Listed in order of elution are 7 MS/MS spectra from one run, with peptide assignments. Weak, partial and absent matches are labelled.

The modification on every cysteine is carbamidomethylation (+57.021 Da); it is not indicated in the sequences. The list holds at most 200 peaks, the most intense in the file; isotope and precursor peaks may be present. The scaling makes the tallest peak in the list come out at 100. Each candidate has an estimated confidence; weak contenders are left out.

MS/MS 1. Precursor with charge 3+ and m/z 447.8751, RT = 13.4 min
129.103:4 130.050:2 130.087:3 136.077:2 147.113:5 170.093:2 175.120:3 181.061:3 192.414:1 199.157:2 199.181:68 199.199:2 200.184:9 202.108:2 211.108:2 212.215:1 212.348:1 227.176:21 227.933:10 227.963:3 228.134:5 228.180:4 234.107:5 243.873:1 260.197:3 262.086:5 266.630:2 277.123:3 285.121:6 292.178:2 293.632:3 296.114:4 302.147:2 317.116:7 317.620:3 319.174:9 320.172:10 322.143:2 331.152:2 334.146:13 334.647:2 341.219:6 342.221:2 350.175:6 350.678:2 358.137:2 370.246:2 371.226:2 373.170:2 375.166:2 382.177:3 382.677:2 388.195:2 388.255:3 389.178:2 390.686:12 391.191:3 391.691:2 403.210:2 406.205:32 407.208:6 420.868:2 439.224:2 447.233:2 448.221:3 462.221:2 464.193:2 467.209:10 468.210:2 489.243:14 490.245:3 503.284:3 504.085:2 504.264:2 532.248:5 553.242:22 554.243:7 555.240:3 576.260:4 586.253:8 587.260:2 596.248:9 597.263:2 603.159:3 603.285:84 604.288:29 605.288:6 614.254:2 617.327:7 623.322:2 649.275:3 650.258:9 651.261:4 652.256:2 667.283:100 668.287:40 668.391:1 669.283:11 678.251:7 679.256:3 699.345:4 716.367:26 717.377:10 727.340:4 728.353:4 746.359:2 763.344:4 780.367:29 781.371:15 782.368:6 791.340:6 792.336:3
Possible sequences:
#1 RYM(ox)EENDQLK - probable, 90%
Molecular formula: C55H88N16O21S | Share of listed intensity explained: 9% | Source protein: B-cell receptor-associated protein (Bcap31, A0AAX6SFM9) | Order taken from the database: R1-Y2
Assignments: 129.103 = y1-H2O, 130.087 = y1-NH3, 136.077 = imm Y, 147.113 = y1, 234.107 = b3++, 260.197 = y2, 292.178 = a2, 320.172 = b2, 370.246 = y3-H2O, 371.226 = y3-NH3, 388.255 = y3, 403.210 = b3-CH4SO, 467.209 = b3, 468.210 = b3 isotope, 503.284 = y4, 532.248 = b4-CH4SO, 596.248 = b4, 617.327 = y5, 728.353 = y6-H2O
Looks chimeric with: ILNM(ox)SSGR/2 at m/z 447.23, with 175.120 = y1, 227.176 = b2, 319.174 = y3, 341.219 = b3, 406.205 = y4, 553.242 = y5, 667.283 = y6, 780.367 = y7

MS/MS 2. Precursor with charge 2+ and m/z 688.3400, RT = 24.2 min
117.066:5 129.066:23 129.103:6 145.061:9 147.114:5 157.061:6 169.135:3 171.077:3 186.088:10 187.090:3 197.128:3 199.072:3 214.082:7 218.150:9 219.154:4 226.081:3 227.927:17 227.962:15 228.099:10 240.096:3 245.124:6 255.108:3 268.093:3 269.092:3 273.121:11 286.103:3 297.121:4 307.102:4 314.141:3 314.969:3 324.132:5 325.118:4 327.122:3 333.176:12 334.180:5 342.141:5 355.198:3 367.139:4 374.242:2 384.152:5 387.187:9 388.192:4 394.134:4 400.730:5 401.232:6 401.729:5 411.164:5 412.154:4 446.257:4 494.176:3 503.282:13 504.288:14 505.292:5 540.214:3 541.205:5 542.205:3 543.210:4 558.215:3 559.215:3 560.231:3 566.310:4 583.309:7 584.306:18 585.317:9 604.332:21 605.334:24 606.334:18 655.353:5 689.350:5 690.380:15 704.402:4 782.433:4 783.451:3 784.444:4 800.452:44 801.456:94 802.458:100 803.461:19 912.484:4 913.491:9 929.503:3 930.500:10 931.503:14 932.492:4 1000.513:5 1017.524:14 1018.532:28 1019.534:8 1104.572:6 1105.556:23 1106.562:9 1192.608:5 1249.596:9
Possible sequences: unknown

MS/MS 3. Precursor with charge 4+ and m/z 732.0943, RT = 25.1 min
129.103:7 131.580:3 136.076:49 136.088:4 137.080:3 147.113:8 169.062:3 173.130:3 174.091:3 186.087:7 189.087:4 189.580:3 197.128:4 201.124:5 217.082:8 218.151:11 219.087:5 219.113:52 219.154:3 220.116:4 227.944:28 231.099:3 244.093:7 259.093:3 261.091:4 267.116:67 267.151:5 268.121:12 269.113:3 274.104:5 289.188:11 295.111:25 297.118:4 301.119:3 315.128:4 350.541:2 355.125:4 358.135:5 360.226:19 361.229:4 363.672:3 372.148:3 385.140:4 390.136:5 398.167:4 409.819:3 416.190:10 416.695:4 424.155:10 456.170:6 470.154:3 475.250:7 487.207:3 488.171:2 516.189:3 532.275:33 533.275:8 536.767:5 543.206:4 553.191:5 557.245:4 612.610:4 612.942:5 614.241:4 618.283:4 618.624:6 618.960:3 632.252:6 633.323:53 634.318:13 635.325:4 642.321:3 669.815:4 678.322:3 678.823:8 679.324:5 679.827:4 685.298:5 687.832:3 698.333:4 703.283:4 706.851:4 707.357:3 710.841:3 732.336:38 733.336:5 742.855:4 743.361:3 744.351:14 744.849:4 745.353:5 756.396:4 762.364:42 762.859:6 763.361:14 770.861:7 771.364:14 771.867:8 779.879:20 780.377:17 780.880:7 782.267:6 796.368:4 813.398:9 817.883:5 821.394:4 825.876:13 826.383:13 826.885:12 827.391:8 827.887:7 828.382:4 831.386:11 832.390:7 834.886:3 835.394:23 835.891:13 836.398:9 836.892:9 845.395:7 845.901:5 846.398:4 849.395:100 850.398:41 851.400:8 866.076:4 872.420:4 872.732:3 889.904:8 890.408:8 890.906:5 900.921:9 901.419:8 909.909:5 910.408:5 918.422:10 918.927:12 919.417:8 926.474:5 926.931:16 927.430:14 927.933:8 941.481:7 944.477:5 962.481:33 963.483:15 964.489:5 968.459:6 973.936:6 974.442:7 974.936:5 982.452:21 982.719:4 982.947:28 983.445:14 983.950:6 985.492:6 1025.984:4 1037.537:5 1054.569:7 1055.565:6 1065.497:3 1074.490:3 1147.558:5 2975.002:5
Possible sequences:
#1 YMEENDQLKKGAAGDQGQLSETGDAAAK - secure, 99%
Molecular formula: C120H193N35O48S | Share of listed intensity explained: 59% | Source protein: B-cell receptor-associated protein (Bcap31, A0AAX6SFM9) | Order taken from the database: Y1-M2, N5-D6, Q7-D15
Assignments: 129.103 = y1-H2O, 136.076 = imm Y, 137.080 = imm Y isotope, 147.113 = y1, 186.087 = int. QG, 189.087 = int. SE-CO, 201.124 = y2-NH3, 217.082 = int. SE, 218.151 = y2, 219.154 = y2 isotope, 231.099 = int. ET, 244.093 = int. EN, 259.093 = int. EE, 261.091 = int. ME, 267.116 = a2, 268.121 = a2 isotope, 274.104 = int. TGD, 289.188 = y3, 295.111 = b2, 315.128 = int. AAGD, 358.135 = int. NDQ, 360.226 = y4, 361.229 = y4 isotope, 390.136 = int. MEE, 416.190 = y9-H2O++, 416.695 = y9-H2O++ isotope, 424.155 = b3, 475.250 = y5, 532.275 = y6, 533.275 = y6 isotope, 536.767 = y11-H2O++, 553.191 = b4, 612.610 = b17+++, 612.942 = b17+++ isotope, 633.323 = y7, 744.351 = y8-H2O, 745.353 = y8-H2O isotope, 762.364 = y8, 763.361 = y8 isotope, 782.267 = b6, 825.876 = b15++, 826.383 = b15++ isotope, 826.885 = b15++ 2nd isotope, 827.391 = b15++ 3rd isotope, 831.386 = y9-H2O, 832.390 = y9-H2O isotope, 849.395 = y9, 850.398 = y9 isotope, 851.400 = y9 2nd isotope, 889.904 = b16++, 890.408 = b16++ isotope, 890.906 = b16++ 2nd isotope, 909.909 = b17-NH3++, 910.408 = b17-NH3++ isotope, 918.422 = b17++, 918.927 = b17++ isotope, 944.477 = y10-H2O, 962.481 = y10, 963.483 = y10 isotope, 964.489 = y10 2nd isotope, 973.936 = b18-NH3++, 974.442 = b18-NH3++ isotope, 974.936 = b18-NH3++ 2nd isotope, 982.452 = b18++, 982.947 = b18++ isotope, 983.445 = b18++ 2nd isotope, 983.950 = b18++ 3rd isotope, 1147.558 = y12

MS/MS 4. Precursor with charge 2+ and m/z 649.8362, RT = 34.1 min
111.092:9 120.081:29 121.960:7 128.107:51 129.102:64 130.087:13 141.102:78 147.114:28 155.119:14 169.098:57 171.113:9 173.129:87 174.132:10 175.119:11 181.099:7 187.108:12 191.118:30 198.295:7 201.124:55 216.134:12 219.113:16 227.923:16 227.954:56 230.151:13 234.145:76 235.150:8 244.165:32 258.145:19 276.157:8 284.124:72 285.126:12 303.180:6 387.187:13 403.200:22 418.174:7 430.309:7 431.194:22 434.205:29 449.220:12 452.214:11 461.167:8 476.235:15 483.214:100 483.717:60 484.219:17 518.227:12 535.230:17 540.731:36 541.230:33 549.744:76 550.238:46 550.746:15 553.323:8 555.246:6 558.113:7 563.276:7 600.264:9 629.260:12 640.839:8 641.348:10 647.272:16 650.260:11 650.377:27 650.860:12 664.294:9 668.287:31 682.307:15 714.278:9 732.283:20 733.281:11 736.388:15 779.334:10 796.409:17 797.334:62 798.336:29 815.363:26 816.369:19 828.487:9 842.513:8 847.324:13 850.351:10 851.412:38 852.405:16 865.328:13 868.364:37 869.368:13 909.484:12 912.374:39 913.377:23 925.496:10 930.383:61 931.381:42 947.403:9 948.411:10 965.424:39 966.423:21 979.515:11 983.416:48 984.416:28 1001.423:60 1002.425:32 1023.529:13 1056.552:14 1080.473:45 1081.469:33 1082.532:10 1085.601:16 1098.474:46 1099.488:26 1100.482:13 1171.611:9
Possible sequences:
#1 AFTKDFLAEEK - probable, 90%
Molecular formula: C60H91N13O19 | Share of listed intensity explained: 12% | Order taken from the database: A1-F2, F6-L7, A8-E9
Assignments: 120.081 = imm F, 129.102 = y1-H2O, 130.087 = y1-NH3, 147.114 = y1, 191.118 = a2, 219.113 = b2, 258.145 = y2-H2O, 276.157 = y2, 387.187 = y3-H2O, 476.235 = y4, 563.276 = b5, 640.839 = parent-H2O++, 736.388 = y6, 851.412 = y7, 979.515 = y8, 1023.529 = b9

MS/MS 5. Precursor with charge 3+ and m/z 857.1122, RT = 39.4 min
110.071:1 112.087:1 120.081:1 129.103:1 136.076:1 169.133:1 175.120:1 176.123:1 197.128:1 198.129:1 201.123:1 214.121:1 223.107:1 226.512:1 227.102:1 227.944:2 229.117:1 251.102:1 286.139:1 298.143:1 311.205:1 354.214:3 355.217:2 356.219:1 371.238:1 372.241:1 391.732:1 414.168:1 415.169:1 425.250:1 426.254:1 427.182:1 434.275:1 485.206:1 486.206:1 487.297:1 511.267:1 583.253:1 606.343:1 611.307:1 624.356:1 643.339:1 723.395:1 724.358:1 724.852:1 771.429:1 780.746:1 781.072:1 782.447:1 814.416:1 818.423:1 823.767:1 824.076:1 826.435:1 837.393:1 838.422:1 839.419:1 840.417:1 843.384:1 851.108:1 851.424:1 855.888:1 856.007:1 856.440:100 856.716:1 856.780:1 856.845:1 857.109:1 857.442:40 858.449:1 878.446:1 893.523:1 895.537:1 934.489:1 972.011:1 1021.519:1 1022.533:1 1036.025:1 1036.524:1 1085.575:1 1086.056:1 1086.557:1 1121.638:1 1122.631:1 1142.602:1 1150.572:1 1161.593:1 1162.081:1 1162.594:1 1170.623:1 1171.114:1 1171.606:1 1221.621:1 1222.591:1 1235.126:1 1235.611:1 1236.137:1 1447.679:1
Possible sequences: unidentified

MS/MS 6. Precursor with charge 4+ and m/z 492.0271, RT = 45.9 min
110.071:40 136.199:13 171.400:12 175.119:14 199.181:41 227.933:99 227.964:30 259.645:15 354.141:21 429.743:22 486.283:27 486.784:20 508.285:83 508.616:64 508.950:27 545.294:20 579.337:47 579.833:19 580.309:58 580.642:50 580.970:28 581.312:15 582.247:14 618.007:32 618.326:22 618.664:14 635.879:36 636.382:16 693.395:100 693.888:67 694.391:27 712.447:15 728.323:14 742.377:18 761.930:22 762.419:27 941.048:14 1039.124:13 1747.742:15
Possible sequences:
#1 LLSEHDLSVLVLEARDR - secure, 98%
Molecular formula: C85H145N25O28 | Share of listed intensity explained: 59% | Order taken from the database: L2-E4, S8-V9, V11-D16
Assignments: 110.071 = imm H, 175.119 = y1, 199.181 = a2, 354.141 = int. SEH, 429.743 = y7++, 486.283 = y8++, 486.784 = y8++ isotope, 508.285 = y13+++, 508.616 = y13+++ isotope, 508.950 = y13+++ 2nd isotope, 545.294 = b10-H2O++, 579.337 = y10++, 580.309 = b5, 581.312 = b5 isotope, 618.007 = y16+++, 635.879 = y11++, 636.382 = y11++ isotope, 693.395 = y12++, 742.377 = y6-NH3, 761.930 = y13++

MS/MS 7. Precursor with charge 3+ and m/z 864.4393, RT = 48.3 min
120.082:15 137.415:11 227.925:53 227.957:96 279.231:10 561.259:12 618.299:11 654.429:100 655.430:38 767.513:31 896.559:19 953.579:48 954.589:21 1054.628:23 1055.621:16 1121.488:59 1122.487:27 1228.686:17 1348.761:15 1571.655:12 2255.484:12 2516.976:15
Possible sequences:
#1 TFSHELSDFGLESSTGEIPVVAIR - probable, 90%
Molecular formula: C115H179N29O39 | Share of listed intensity explained: 60% | Order taken from the database: T1-G10, L11-E12, P19-R24
Assignments: 120.082 = imm F, 654.429 = y6, 655.430 = y6 isotope, 767.513 = y7, 896.559 = y8, 953.579 = y9, 954.589 = y9 isotope, 1054.628 = y10, 1121.488 = b10, 1122.487 = b10 isotope, 1228.686 = y12

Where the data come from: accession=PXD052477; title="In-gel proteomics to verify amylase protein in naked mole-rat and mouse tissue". The study covers Mus musculus and Heterocephalus glaber. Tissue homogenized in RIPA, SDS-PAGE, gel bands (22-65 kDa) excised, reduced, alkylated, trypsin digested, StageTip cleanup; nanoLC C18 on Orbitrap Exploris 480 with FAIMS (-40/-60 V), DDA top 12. Sample conditions: extract: in-gel tryptic digest. Proteins were digested with trypsin. Instrument = Orbitrap Exploris 480; fragmentation = HCD.